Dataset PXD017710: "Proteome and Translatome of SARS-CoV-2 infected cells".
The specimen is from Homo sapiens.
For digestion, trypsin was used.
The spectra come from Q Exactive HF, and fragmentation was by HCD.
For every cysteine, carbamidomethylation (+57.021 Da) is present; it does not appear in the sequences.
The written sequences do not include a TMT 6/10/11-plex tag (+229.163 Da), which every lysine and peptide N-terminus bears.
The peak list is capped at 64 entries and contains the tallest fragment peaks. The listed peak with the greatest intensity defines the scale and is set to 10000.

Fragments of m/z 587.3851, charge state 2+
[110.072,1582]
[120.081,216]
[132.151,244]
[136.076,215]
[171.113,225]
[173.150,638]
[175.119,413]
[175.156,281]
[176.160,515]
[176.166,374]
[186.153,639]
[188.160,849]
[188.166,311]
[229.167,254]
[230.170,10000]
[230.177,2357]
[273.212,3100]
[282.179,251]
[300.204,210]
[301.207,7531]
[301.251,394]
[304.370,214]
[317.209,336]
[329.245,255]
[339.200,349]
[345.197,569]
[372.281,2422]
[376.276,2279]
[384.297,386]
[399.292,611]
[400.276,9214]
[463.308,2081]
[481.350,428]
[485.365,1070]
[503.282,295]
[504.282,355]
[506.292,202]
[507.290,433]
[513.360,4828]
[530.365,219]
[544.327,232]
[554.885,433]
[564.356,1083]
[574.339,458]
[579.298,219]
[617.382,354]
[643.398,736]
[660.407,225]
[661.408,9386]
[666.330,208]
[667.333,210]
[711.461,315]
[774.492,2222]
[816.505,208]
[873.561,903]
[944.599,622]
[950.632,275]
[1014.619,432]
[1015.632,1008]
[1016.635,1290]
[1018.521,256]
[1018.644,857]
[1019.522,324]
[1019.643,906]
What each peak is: y1 = 376.276; y2 = 463.308; y3 = 564.356; y4 = 661.408; y5 = 774.492; y6 = 873.561; b1 = 301.207; b2 = 400.276; b3 = 513.360; b5 = 711.461; y4-H2O = 643.398; a1 = 273.212; a2 = 372.281; a3 = 485.365; tag ion = 230.170
Best candidate: AVLPTSK
Posterior probability: 99%
Calculated mass: 1172.7535 Da
Error: +1.9 ppm
Explained intensity: 71%
Source protein: Phosphopentomutase (PGM2, Q96G03)
Residues: 534-540
Neutral mass: 1172.756 Da